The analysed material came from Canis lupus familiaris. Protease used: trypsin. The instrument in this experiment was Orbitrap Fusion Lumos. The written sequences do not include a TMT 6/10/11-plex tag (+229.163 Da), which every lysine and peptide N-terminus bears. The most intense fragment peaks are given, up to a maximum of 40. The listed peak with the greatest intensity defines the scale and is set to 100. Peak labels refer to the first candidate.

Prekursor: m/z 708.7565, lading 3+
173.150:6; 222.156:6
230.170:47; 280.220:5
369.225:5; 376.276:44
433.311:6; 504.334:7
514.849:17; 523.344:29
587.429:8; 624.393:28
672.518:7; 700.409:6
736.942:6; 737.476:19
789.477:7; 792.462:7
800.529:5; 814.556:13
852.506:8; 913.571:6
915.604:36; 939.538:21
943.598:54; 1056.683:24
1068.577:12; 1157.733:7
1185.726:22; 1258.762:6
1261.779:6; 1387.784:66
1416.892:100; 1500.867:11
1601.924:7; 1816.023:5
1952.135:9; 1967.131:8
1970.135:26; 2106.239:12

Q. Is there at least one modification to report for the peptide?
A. No.

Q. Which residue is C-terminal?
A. K (lysine).

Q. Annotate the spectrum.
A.
y1 +K: 376.276
y2 +F: 523.344
y3 +T: 624.393
y4 +L: 737.476
y5 +D: 852.506
y6 +S: 939.538
y7 +E: 1068.577
b1 +K: 587.429
b3 +LN: 814.556
b4 +E: 943.598
b5 +L: 1056.683
b6 +E: 1185.726
b8 +SD: 1387.784
b9 +L: 1500.867
b10 +T: 1601.924
b10-H2O²⁺: 792.462
a2: 672.518
a4: 915.604
a6: 1157.733
whole tag: 230.170

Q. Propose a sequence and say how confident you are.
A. KLNELESDLTFK
Confidence: 99%

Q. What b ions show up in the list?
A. b1, b3, b4, b5, b6, b8, b9 and b10.

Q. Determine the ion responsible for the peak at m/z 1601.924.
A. Assignment for m/z 1601.924: b10, i.e. the first 10 residues (KLNELESDLT), charge 1+.